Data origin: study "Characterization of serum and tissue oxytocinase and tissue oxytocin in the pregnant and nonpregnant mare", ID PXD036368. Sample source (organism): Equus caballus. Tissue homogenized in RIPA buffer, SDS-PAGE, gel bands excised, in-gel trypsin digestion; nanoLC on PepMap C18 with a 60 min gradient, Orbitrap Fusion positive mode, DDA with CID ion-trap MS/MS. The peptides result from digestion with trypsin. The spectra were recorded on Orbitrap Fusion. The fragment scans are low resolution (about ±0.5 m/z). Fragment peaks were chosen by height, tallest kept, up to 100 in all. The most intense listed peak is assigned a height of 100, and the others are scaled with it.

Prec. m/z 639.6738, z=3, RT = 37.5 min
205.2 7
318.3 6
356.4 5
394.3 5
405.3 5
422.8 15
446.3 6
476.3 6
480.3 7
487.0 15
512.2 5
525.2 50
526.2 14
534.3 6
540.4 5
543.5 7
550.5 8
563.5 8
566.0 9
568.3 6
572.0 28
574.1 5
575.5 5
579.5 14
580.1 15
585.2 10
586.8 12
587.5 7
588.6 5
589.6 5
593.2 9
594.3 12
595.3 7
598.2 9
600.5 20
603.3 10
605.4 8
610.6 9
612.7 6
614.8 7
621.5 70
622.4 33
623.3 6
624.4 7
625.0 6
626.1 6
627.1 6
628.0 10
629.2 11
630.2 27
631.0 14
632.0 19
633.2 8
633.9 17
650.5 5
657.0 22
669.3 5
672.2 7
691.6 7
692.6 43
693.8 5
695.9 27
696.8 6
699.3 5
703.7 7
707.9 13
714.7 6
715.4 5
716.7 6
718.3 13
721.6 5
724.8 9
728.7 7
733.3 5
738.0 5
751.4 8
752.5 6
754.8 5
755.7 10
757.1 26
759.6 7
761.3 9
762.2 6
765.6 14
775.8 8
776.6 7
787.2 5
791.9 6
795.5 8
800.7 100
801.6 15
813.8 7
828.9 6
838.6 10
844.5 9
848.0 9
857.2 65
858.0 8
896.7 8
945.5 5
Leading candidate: GFLSEALNLKGPDESIAR
Est. probability: 0.99
Mods: none
Molecular formula: C84H137N23O28
Monoisotopic mass: 1916.0003 Da
Precursor mass error: -0.4 ppm
Intensity explained: 34%
Bonds covered: 11 of 17
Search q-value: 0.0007
Source protein: Bifunctional epoxide hydrolase 2 (EPHX2, F7C407)
Observed mass: 1916.000 Da
Explained peaks: 205.2 (b2); 318.3 (b3); 405.3 (b4); 422.8 (y8 2+); 446.3 (y4); 487.0 (y9 2+); 566.0 (b11 2+); 572.0 (y16 3+); 575.5 (y5); 600.5 (y11 2+); 633.9 (prec-H2O 3+); 657.0 (y12 2+); 692.6 (y13 2+); 718.3 (b7); 757.1 (y14 2+); 800.7 (y15 2+); 844.5 (y8); 857.2 (y16 2+); 945.5 (b9)